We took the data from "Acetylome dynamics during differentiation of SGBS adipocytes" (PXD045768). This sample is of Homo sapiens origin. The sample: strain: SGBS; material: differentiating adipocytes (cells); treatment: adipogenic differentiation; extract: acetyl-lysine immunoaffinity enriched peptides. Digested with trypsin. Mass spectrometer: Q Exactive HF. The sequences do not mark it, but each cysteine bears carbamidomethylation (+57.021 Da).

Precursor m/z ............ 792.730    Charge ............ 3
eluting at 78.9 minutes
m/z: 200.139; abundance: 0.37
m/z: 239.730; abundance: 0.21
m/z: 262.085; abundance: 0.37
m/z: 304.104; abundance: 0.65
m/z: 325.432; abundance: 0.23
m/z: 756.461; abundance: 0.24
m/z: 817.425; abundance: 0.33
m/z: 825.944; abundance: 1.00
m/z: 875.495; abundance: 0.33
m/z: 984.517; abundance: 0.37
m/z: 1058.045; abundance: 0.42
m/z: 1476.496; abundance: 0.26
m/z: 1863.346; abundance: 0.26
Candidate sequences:
1) TCFSMVPALQQELDSRPQLR, probability 90%
Modifications: only the fixed ones
Elemental formula: C101H166N30O32S2
Calculated mass: 2375.1726 Da
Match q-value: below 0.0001
From protein: Isochorismatase domain-containing protein 2 (ISOC2, Q96AB3)
Protein positions: 83-102
Stretches of unproven order: T1-C2, S4-M5, P7-D14, S15-R20
Ion assignments: 756.46 is y6 | 825.94 is y14(2+) | 875.50 is y15(2+) +V | 984.52 is y17(2+) +SM | 1058.05 is y18(2+) +F | 262.09 is b2 +TC | 817.43 is y14-17(2+)